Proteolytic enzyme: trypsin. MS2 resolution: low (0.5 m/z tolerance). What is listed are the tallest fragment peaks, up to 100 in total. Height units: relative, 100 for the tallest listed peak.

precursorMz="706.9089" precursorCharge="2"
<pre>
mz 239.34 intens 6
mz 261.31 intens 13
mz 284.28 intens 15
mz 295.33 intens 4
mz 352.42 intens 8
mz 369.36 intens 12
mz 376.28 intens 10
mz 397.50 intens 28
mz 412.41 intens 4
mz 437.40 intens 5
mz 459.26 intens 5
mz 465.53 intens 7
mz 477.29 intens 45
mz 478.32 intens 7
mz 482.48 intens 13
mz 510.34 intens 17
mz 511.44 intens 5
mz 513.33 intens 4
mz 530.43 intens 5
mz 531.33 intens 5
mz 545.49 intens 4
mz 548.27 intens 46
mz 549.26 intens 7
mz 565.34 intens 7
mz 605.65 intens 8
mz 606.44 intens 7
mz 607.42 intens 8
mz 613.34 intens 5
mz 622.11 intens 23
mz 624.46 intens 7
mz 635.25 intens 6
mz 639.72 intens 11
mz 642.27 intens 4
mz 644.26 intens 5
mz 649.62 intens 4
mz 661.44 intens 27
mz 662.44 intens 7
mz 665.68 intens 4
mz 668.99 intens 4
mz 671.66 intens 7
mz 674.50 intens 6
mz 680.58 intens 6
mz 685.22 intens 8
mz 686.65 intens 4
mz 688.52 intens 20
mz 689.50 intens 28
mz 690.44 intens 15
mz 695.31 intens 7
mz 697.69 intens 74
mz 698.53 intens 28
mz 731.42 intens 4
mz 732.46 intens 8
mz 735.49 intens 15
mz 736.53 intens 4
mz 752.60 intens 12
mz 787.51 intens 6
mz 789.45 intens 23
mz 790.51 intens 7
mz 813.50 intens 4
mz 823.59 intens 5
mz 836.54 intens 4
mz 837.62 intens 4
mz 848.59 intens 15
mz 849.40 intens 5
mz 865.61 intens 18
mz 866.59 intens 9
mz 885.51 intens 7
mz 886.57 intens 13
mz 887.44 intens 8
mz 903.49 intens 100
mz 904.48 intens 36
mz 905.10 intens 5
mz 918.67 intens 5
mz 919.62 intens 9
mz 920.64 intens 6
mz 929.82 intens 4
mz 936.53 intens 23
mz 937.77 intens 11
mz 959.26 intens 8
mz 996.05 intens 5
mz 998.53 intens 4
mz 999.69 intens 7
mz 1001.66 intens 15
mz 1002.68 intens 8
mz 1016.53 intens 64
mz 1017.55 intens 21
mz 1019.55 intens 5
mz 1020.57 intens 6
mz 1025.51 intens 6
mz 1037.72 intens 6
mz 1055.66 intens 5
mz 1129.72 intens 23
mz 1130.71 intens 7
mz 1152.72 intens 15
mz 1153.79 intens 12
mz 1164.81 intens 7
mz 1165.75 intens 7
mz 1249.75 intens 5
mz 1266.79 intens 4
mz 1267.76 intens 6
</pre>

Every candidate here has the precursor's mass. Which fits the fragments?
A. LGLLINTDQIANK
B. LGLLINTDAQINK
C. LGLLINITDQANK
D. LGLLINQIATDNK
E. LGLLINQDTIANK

Choice D, LGLLINQIATDNK. Matching the b and y ions to the spectrum gives 14 for A, 14 for B, 13 for C, 21 for D and 15 for E.

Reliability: 0.99
Peak assignments: 261.31 y2; 284.28 b3; 369.36 a4; 376.28 y3; 459.26 y4-18; 477.29 y4; 478.32 y4 iso1; 482.48 a5; 510.34 b5; 511.44 b5 iso1; 548.27 y5; 549.26 y5 iso1; 565.34 y10(2+); 607.42 b6-17; 622.11 y11(2+); 624.46 b6; 661.44 y6; 662.44 y6 iso1; 697.69 parent-18(2+); 735.49 b7-17; 736.53 b7-17 iso1; 752.60 b7; 789.45 y7; 790.51 y7 iso1; 837.62 a8; 848.59 b8-17; 849.40 b8-17 iso1; 865.61 b8; 866.59 b8 iso1; 885.51 y8-18; 886.57 y8-17; 887.44 y8-17 iso1; 903.49 y8; 904.48 y8 iso1; 918.67 b9-18; 919.62 b9-17; 920.64 b9-17 iso1; 936.53 b9; 998.53 y9-18; 1016.53 y9; 1017.55 y9 iso1; 1020.57 b10-17; 1037.72 b10; 1129.72 y10; 1130.71 y10 iso1; 1152.72 b11; 1153.79 b11 iso1; 1249.75 b12-17; 1266.79 b12